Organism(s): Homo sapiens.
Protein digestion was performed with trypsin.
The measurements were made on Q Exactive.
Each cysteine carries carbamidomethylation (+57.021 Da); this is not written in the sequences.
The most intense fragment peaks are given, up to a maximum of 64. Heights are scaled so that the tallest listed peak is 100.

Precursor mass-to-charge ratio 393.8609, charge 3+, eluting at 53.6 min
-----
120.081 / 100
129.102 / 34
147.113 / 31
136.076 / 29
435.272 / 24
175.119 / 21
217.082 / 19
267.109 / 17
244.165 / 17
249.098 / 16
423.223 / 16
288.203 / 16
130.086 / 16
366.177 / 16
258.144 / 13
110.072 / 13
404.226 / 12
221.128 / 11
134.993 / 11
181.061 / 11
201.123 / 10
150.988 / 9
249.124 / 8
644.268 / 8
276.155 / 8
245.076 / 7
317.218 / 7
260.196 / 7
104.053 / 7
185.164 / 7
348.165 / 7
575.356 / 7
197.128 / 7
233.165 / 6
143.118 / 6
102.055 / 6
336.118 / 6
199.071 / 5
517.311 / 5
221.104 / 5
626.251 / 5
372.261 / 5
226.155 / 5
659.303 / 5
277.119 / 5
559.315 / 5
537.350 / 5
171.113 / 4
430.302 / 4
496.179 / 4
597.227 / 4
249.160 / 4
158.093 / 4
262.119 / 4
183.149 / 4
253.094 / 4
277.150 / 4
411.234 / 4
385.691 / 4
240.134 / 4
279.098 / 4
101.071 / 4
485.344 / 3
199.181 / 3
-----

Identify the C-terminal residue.
Lysine, K.

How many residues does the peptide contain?
Residue count: 9.

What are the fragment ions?
y1 = 147.113 | y2 = 276.155 | y3 = 423.223 | b2 = 267.109 | b3 = 366.177 | b5 = 644.268 | y1-18 = 129.102 | y1-17 = 130.086 | y2-18 = 258.144 | b2-18 = 249.098 | b3-18 = 348.165 | b5-18 = 626.251 | a1 = 102.055 | int FE-28 = 249.124 | int FE = 277.119 | int YD = 279.098 | immonium H = 110.072 | immonium F = 120.081 | immonium Y = 136.076

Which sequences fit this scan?
EHVYDLFEK
ID confidence: near certain
Next best: nothing close

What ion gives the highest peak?
At m/z 120.081 the ion is immonium F, which denotes the immonium ion of phenylalanine.

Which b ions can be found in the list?
b2, b3 and b5.

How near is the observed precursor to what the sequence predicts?
Error in ppm: +0.1 (calculated m/z 393.8609).